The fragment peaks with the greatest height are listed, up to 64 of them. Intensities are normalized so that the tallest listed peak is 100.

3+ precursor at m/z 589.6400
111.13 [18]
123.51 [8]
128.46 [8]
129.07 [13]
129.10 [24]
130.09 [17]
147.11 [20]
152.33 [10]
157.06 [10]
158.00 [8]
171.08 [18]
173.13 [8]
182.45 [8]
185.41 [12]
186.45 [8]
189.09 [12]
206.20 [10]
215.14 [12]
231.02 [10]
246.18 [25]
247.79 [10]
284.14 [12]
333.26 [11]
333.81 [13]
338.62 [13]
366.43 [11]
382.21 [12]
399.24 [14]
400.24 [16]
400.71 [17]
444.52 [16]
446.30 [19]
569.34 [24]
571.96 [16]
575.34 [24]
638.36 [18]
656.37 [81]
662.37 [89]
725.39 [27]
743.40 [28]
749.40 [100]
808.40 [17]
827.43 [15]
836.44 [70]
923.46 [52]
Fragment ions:
y1-H2O 129.10
y1-NH3 130.09
y1 147.11
internal ST-H2O 171.08
y3++ 173.13
internal ST 189.09
y4-NH3++ 215.14
y2 246.18
y4 446.30
y5 575.34
b6-H2O 638.36
b6 656.37
y6 662.37
b7-H2O 725.39
b7 743.40
y7 749.40
y8 836.44
y9 923.46
Proposed sequence: (ac)-VKEIGSSTSSSSETVVK, very high, 99%
Mods: acetylation on the N-terminus
Molecular formula: C73H127N19O31
Bond coverage: 11 of 16
Stretches of unproven order: V1-S6

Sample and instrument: The origin of the sample is Homo sapiens. Ions fragmented via HCD.